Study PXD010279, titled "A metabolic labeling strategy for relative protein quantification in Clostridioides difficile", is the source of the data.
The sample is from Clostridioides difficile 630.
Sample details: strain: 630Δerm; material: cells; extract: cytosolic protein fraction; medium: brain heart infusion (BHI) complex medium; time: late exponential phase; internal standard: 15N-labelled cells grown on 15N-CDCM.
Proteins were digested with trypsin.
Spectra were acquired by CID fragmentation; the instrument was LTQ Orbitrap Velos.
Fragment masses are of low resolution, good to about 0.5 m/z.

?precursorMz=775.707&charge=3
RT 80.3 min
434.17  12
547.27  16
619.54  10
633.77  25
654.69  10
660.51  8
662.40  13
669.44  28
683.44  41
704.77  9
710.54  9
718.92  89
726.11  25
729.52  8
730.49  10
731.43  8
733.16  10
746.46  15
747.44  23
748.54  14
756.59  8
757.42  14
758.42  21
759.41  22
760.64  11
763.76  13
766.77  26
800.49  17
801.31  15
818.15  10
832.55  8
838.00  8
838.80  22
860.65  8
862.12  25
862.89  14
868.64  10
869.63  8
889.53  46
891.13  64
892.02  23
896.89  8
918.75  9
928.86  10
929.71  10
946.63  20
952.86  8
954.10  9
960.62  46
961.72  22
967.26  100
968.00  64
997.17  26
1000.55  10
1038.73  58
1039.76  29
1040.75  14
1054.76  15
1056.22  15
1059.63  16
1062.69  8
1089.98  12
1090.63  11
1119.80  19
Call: MMEQQDKFEVVAINDLTDAK (prob. 0.99)
Formula: C99H161N25O35S2
Calculated mass: 2324.1028 Da
Share of listed intensity explained: 48%
Bonds covered: 11 of 19
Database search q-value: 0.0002
Protein: Glyceraldehyde-3-phosphate dehydrogenase (gapA, Q181T9)
Position in protein: 20-39
Measured neutral mass: 2324.099 Da
Residues the ladder does not order: M1-E3, Q4-F8, E9-V10, I13-N14
Peak labels:
y4: 434.17
y5: 547.27
b10²⁺: 633.77
y6: 662.40
b11²⁺: 683.44
b12²⁺: 718.92
y7-H2O: 758.42
y7-NH3: 759.41
b14²⁺: 832.55
y8: 889.53
b16²⁺: 946.63
y9: 960.62
y9 isotope: 961.72
y17²⁺: 967.26
b17²⁺: 997.17
b8: 1038.73
b8 isotope: 1039.76
b18²⁺: 1054.76
y10: 1059.63
b19²⁺: 1089.98